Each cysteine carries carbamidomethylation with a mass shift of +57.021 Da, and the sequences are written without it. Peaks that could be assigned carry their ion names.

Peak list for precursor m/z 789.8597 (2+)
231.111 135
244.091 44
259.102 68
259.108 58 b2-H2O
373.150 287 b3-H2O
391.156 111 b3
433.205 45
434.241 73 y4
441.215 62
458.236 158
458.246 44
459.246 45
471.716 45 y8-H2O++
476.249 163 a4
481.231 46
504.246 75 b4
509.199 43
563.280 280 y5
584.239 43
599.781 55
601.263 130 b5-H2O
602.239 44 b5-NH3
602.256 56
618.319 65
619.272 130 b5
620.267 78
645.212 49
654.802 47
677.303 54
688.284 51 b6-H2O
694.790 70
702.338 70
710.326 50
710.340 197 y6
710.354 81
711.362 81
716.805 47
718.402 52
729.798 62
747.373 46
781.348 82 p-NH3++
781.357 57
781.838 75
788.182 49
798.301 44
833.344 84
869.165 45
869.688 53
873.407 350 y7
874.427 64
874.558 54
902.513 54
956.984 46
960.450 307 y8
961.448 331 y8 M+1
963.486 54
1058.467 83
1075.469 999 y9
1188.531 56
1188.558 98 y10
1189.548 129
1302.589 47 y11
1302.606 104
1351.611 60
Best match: EFNIDSYFETSAR [99%]
Molecular formula: C70H99N17O25
Calculated mass: 1577.6998 Da
Share of listed intensity explained: 58%
Backbone bonds with an ion: 8 of 12
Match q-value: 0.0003
Protein match: GTP-binding protein (NEF87_003528, A0ABY6HUQ5)
Residues: 164-176
Measured neutral mass: 1577.705 Da

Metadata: Sample from Candidatus Lokiarchaeum ossiferum. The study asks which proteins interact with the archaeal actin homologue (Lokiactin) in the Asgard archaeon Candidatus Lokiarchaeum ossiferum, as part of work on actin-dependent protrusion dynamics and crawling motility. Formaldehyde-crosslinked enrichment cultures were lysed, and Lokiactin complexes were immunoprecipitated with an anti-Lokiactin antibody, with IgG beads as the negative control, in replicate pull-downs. Sample details: material: formaldehyde-crosslinked cell lysate; treatment: anti-Lokiactin antibody pull-down; extract: immunoprecipitation, on-bead digest. Cleaved with trypsin. These spectra were measured on timsTOF HT.